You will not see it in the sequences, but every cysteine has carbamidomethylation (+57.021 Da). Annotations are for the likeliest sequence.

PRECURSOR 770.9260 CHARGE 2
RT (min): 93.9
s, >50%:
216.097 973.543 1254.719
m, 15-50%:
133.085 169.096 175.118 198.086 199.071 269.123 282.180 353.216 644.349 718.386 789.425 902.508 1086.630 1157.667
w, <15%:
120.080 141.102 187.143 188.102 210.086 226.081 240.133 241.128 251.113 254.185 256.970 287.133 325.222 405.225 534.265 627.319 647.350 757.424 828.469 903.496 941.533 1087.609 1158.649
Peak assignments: 175.118 is y1+; 405.225 is y3+; 534.265 is y4+; 647.350 is y5+; 718.386 is y6+; 789.425 is y7+; 902.508 is y8+; 973.543 is y9+; 1086.630 is y10+; 1157.667 is y11+; 1254.719 is y12+; 216.097 is b2+; 287.133 is b3+; 198.086 is b2-H2O+; 199.071 is b2-NH3+; 269.123 is b3-H2O+; 188.102 is a2+; 141.102 is internal-AP-CO; 169.096 is internal-AP; 240.133 is internal-APA; 282.180 is internal-PAI; 353.216 is internal-APAI
Candidate: NTAPAIALAALEVMR, 0.99
PTMs: none
Molecular formula: C67H117N19O20S
Monoisotopic mass: 1539.8443 Da
Error: -4.4 ppm
Protein match: mannose-1-phosphate guanylyltransferase (cpsB, A0A0K2GG84)
Protein positions: 136-150
Taxon: Nitrospira moscoviensis

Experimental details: This sample is of Nitrospira moscoviensis origin. Sample details: run type: fraction series; strain: M-1; genome: NZ_CP011801.1; material: cells; medium: NOB mineral salts medium with nitrite; setting: membrane bioreactor, steady state; extract: soluble protein fraction, high pH reversed-phase fractionated; fraction: high pH fraction 7. The enzyme used for digestion was trypsin. What were the spectra measured on? Q Exactive.